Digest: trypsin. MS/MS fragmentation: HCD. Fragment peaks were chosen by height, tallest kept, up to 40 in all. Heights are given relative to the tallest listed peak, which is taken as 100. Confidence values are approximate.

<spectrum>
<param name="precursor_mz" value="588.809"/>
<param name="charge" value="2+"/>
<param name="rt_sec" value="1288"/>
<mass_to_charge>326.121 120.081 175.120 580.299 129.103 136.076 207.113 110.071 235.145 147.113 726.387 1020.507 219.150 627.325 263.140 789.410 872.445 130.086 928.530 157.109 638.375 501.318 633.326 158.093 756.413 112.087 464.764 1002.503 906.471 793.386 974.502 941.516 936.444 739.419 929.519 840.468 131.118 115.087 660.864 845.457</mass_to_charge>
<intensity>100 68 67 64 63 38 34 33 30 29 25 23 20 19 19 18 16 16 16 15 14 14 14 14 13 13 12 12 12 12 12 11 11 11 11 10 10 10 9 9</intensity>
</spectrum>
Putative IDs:
1. RNLGGEVFER (0.99)
Calculated mass: 1175.6047 Da
Explained intensity: 37%
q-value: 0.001
Residues whose order the peaks leave open: G4-E6, F8-E9
Peak identities: 112.087: Imm-R-NH3 | 120.081: Imm-F | 157.109: y1-H2O | 158.093: y1-NH3 | 175.120: y1 | 580.299: precursor-NH3++ | 627.325: b6 | 726.387: b7 | 793.386: y7 | 906.471: y8 | 974.502: a9 | 1002.503: b9 | 1020.507: y9